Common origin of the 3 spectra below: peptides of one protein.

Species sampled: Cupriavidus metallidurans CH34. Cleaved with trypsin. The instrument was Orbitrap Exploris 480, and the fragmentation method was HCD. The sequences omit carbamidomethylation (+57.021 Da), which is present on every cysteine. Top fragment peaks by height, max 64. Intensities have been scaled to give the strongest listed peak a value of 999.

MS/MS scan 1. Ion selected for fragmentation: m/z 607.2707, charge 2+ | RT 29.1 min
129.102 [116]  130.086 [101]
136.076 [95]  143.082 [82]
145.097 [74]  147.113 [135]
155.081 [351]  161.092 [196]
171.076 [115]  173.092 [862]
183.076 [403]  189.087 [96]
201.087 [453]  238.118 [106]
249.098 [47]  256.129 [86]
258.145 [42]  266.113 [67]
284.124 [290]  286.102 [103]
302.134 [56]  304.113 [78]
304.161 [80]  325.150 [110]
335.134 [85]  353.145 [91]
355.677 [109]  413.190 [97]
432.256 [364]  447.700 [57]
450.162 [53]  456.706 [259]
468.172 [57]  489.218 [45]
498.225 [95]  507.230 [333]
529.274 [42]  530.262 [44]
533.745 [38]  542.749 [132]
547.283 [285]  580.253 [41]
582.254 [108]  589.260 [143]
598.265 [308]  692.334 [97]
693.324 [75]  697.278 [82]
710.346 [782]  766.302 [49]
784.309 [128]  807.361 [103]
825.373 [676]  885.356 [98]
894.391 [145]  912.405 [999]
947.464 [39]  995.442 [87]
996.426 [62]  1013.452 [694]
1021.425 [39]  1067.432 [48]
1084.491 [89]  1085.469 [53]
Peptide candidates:
1) EATSDYDREK - 99%
Fragment ions: y1-18 at 129.102, y1-17 at 130.086, imm Y at 136.076, y1 at 147.113, int TS-28 at 161.092, int TS-18 at 171.076, a2 at 173.092, b2-18 at 183.076, int TS at 189.087, b2 at 201.087, y2-18 at 258.145, b3-18 at 284.124, int TSD-18 at 286.102, b3 at 302.134, int TSD at 304.113, y5^2 at 355.677, y6^2 at 413.190, y3 at 432.256, y7-18^2 at 447.700, y7^2 at 456.706, y8-18^2 at 498.225, y8^2 at 507.230, y4-18 at 529.274, y4-17 at 530.262, y9-18^2 at 533.745, y9^2 at 542.749, y4 at 547.283, p-18^2 at 598.265, y5-18 at 692.334, y5-17 at 693.324, y5 at 710.346, y6-18 at 807.361, y6 at 825.373, y7-18 at 894.391, y7 at 912.405, y8-18 at 995.442, y8-17 at 996.426, y8 at 1013.452, b9 at 1067.432, y9 at 1084.491

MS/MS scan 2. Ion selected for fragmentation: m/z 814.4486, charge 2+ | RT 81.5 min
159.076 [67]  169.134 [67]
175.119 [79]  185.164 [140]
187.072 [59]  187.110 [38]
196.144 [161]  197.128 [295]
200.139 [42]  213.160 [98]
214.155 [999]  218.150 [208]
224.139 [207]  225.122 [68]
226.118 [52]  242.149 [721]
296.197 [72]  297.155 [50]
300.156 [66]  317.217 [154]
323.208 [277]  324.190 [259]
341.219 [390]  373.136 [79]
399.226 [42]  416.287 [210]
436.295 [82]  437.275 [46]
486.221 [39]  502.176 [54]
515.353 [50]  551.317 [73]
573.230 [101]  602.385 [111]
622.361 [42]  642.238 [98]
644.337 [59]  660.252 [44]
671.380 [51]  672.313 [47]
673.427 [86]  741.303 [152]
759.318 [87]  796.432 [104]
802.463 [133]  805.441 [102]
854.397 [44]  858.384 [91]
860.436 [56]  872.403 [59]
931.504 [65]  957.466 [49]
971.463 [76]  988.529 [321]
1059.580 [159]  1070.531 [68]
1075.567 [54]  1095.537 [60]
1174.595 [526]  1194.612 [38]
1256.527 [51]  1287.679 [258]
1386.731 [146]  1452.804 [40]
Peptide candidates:
1) QIVLN[Deamidated]AGEEASVVVAK - 99%
Fragment ions: int AS at 159.076, int IV-28 at 185.164, int N[Deamidated]A at 187.072, y2-18 at 200.139, int IV at 213.160, a2 at 214.155, y2 at 218.150, b2-18 at 224.139, b2-17 at 225.122, b2 at 242.149, int LN[Deamidated]A at 300.156, y3 at 317.217, b3-18 at 323.208, b3-17 at 324.190, b3 at 341.219, int N[Deamidated]AGE at 373.136, int VLN[Deamidated]A at 399.226, y4 at 416.287, b4-18 at 436.295, b4-17 at 437.275, y5 at 515.353, b5-18 at 551.317, y6 at 602.385, b6-18 at 622.361, y13^2 at 644.337, y7 at 673.427, y8 at 802.463, p-18^2 at 805.441, y9 at 931.504, y10 at 988.529, y11 at 1059.580, b11-18 at 1095.537, y12 at 1174.595, b12-18 at 1194.612, y13 at 1287.679, y14 at 1386.731

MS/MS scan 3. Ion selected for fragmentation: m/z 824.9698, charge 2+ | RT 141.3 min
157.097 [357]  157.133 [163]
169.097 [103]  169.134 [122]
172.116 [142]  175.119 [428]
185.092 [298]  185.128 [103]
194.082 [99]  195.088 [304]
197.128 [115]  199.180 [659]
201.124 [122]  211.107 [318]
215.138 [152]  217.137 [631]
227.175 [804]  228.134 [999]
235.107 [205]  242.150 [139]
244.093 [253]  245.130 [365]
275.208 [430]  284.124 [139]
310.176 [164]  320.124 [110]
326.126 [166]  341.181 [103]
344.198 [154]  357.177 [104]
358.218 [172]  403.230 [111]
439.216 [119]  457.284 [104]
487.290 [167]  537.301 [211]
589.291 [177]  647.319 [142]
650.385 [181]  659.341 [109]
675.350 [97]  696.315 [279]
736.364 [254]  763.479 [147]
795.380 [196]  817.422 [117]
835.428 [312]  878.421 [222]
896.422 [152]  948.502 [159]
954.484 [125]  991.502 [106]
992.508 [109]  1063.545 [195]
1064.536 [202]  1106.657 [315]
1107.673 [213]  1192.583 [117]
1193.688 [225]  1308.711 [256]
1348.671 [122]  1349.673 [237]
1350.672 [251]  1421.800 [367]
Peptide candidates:
1) VQLDSPFVLLFDKK - 99%
Fragment ions: b2-17 at 211.107, b2 at 228.134, y2 at 275.208, int PFV at 344.198, int QLD at 357.177, b4-17 at 439.216, y4 at 537.301, y5 at 650.385, y9 at 1106.657, y10 at 1193.688, y11 at 1308.711, y12 at 1421.800

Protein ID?
Chaperonin GroEL (groEL, Q1LQS4).

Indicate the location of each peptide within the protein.
VQLDSPFVLLFDKK (213-226), EATSDYDREK (355-364), QIVLNAGEEASVVVAK (453-468).

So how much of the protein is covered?
7% of the sequence (40 out of 547 residues).